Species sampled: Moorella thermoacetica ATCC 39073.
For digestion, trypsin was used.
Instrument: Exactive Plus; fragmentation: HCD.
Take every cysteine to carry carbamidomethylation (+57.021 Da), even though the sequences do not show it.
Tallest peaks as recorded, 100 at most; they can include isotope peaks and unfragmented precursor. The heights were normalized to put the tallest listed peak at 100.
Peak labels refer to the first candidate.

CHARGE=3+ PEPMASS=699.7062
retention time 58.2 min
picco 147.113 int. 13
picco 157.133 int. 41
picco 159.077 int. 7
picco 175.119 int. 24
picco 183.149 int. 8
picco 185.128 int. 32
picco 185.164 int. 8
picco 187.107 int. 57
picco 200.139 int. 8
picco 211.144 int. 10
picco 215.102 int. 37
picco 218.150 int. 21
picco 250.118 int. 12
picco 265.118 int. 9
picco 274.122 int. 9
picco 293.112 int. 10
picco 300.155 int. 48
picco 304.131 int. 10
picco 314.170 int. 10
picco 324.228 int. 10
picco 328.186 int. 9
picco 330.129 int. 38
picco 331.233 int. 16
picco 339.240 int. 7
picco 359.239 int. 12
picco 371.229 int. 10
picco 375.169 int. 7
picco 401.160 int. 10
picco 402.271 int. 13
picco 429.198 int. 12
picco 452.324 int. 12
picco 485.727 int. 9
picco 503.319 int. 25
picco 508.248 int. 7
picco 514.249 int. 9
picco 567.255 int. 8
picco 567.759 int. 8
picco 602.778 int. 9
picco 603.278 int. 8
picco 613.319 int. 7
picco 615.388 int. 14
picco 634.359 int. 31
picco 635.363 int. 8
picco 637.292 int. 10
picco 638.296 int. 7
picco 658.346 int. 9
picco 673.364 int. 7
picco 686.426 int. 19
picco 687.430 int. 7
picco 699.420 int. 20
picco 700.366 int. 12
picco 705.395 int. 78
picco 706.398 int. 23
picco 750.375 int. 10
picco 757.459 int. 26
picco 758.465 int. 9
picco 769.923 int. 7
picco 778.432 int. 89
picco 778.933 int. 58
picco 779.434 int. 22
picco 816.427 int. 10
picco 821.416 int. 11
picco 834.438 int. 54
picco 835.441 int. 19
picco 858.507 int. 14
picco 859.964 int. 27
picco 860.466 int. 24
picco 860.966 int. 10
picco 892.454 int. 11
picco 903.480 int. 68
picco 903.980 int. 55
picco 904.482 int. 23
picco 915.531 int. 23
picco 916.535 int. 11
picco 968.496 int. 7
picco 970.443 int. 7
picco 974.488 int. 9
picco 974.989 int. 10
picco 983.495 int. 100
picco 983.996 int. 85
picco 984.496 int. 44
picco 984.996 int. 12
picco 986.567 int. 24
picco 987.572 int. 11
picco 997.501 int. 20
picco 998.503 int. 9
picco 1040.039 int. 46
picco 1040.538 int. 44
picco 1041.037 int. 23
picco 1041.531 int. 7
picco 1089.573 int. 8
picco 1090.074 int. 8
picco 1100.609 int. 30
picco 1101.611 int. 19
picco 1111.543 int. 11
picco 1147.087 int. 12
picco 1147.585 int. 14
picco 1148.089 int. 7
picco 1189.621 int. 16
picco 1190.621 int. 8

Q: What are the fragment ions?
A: y_1 (147.11), y_2 (218.15), y_3 (331.23), y_4 (402.27), y_5 (503.32), y_6 (634.36), y_7 (705.40), y_8 (834.44), y_9 (997.50), y_10 (1111.54), b_3 (339.24), b_4 (452.32), b_5 (615.39), b_6 (686.43), b_7 (757.46), b_8 (858.51), b_9 (915.53), b_10 (986.57), b_11 (1100.61), y_2-H2O (200.14), y_8-H2O (816.43), internal AMT (304.13), internal PLL (324.23), internal AMTA (375.17), y_6 iso1 (635.36), b_6 iso1 (687.43), y_7 iso1 (706.40), b_7 iso1 (758.47), y_8 iso1 (835.44), b_9 iso1 (916.54), b_10 iso1 (987.57), y_9 iso1 (998.50), b_11 iso1 (1101.61)

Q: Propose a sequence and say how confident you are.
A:
1) KPLLYAATGANYEAMTALAK: 99%

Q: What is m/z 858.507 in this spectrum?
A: m/z 858.507 is due to b_8, that is, the first 8 residues (KPLLYAAT), charge 1+.